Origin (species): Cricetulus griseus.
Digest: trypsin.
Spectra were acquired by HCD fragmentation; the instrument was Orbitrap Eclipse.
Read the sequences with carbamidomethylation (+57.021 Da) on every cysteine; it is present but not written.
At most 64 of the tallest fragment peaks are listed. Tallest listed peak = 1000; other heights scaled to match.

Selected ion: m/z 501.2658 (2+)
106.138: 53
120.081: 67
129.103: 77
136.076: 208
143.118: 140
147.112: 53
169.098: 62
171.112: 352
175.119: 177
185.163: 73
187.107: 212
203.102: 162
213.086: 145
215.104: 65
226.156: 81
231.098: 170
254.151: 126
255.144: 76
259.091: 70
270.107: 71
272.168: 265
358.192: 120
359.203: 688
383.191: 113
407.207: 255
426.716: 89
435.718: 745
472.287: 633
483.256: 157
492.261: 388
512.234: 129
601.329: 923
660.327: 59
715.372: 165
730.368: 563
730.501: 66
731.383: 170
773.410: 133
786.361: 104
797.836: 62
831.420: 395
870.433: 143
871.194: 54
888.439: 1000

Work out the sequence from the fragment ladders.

The 2+ precursor at m/z 501.2658 corresponds to a neutral mass of 1000.517 Da.

From the C-terminus, the y series, with water plus one proton (19.018) as its origin:
y1 175.119: +156.101 = R
y2 272.168: +97.049 = P
y3 359.203: +87.035 = S
y4 472.287: +113.084 = L/I
y5 601.329: +129.042 = E
y7 831.420: +230.091 = perhaps E + T, or M + V (order unknown)
y8 888.439: +57.019 = G
Between the last y ion and the whole peptide (MH+): 113.09 = L/I

Putting the steps together: LG<gap 230.091>ELSPR. This is not a full sequence. L is written for L/I.

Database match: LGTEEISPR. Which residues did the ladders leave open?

230.091 Da is TE, whose residues add up to 230.090.
Total: 1000.519 Da calculated, 1000.517 Da from the precursor.

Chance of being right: 0.99
Annotated peaks:
mz,ion
143.118,a2
171.112,b2
175.119,y1
203.102,internal TE-CO
213.086,internal TE-H2O
231.098,internal TE
254.151,b3-H2O
255.144,y2-NH3
259.091,internal EE
272.168,y2
359.203,y3
383.191,b4-H2O
407.207,y7-H2O²⁺
435.718,y8-H2O²⁺
472.287,y4
492.261,precursor-H2O²⁺
512.234,b5-H2O
601.329,y5
831.420,y7
870.433,y8-H2O
888.439,y8